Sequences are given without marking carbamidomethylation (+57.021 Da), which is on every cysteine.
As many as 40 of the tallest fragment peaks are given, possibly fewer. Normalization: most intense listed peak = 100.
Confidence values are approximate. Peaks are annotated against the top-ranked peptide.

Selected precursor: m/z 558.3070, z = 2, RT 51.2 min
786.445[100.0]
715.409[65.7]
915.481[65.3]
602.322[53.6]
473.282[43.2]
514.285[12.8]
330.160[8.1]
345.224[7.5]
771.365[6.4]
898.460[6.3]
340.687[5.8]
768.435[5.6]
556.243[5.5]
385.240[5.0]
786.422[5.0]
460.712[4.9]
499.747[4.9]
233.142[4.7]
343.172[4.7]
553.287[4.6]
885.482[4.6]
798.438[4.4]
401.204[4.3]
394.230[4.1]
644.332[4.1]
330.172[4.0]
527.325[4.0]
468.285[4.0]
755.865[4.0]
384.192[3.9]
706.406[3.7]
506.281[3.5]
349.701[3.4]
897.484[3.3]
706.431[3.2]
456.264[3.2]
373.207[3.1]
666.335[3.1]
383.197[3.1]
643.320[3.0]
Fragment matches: y3 +IGR = 345.224, y4 +Q = 473.282, y5 +E = 602.322, y6 +I = 715.409, y7 +A = 786.445, y8 +E = 915.481, b3 +SLE = 330.160, b4 +A = 401.204, b5 +I = 514.285, b6 +E = 643.320, y4-NH3 = 456.264, y6-NH3²⁺ = 349.701, y7-H2O = 768.435, y8-H2O = 897.484, y8-NH3 = 898.460, y9-NH3²⁺ = 506.281, b4-H2O = 383.197, a4 = 373.207
Match: SLEAIEQIGR (very high)
Modifications: none | Calculated mass: 1114.5982 Da | Mass error: +1.1 ppm | Bond coverage: 6 of 9 | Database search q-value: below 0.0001 | Order not shown by the fragments: S1-L2, I8-R10

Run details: The sample was obtained from Flavobacterium johnsoniae. The sample: medium: CYE medium. Protein cleavage by trypsin. Analysis was carried out on timsTOF Pro.